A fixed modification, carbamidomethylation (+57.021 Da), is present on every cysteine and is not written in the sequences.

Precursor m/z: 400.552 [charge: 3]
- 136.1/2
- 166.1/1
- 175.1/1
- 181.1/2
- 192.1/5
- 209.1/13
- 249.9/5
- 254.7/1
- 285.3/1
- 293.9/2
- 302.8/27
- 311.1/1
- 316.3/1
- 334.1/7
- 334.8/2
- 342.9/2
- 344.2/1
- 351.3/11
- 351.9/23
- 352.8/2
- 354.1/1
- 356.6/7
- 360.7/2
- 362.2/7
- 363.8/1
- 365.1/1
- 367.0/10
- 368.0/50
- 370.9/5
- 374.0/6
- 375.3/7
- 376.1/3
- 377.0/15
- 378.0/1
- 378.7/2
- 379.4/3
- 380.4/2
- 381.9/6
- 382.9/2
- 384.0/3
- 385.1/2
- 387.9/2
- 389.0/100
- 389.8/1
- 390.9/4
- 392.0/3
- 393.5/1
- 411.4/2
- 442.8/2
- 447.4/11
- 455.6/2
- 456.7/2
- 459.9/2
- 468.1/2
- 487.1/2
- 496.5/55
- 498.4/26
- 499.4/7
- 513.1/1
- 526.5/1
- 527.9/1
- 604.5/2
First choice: AHGLRS(ph)PLLR (99%)
Mods: phosphorylation on S6
Theoretical neutral mass: 1198.6336 Da
Bond coverage: 4 of 9
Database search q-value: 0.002
Source protein: TBC1 domain family member 4 (Tbc1d4, Q8BYJ6)
Protein positions: 668-677
Neutral mass: 1198.634 Da
Order taken from the database: G3-L4, R5-S6, P7-R10
Marked peaks:
y4+ 498.4
y4++ 249.9
y8++ 496.5
y9+++ 377.0
b2+ 209.1
b4+ 379.4
b6++ 351.9
y8-H3PO4++ 447.4
b6-H3PO4++ 302.8
b7-H3PO4++ or a4+ 351.3
prec-H3PO4+++ 368.0
y4+ iso1 499.4

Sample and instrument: Source organism: Mus musculus. The study asks whether chitinase-like protein 3 (CHIL3), secreted by endothelial colony-forming cells, acts as a niche factor for neural stem cells. Mouse secondary neurospheres were cultured with recombinant CHIL3 or with control medium plus FGF-2 and EGF for 3 or 7 days, and their phosphoproteomes were compared by label-free nanoLC-MS/MS. Proteins extracted from secondary neurospheres, digested, phosphopeptides enriched by HAMMOC (hydroxy acid-modified metal oxide chromatography), label-free nanoLC-MS/MS on LTQ Orbitrap, Mascot search, phosphopeptide peak areas clustered. Sample conditions: material: secondary neurospheres (neural stem cells). Digested with trypsin. Which instrument? LTQ Orbitrap. Fragment tolerance: 0.5 m/z.